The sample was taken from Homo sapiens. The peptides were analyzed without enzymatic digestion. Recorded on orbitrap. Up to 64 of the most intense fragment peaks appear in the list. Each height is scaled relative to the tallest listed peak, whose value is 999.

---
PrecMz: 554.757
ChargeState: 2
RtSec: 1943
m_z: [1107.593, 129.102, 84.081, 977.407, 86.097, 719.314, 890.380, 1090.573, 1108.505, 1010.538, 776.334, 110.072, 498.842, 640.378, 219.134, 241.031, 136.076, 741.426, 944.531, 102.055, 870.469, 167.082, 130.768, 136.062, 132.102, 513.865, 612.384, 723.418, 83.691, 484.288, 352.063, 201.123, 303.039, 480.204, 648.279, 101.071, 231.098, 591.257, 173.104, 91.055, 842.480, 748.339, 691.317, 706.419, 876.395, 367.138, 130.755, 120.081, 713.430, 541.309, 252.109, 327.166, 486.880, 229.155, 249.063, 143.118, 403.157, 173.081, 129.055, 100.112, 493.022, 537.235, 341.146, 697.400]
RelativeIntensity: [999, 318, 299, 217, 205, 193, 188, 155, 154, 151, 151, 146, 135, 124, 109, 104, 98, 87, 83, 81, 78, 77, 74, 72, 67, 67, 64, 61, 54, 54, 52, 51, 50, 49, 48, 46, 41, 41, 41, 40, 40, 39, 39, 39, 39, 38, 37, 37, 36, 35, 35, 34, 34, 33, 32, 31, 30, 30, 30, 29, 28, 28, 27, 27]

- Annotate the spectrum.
  132.102 = y1 +L, 219.134 = y2 +S, 591.257 = b5, 648.279 = b6 +G, 719.314 = b7 +A, 776.334 = b8 +G, 890.380 = b9 +N, 977.407 = b10 +S, 201.123 = y2-H2O, 480.204 = b10-H2O++, 691.317 = a7, 748.339 = a8, 1108.505 = precursor, 86.097 = immonium L/I

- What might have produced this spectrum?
  #1 MRDSTGAGNSL	0.99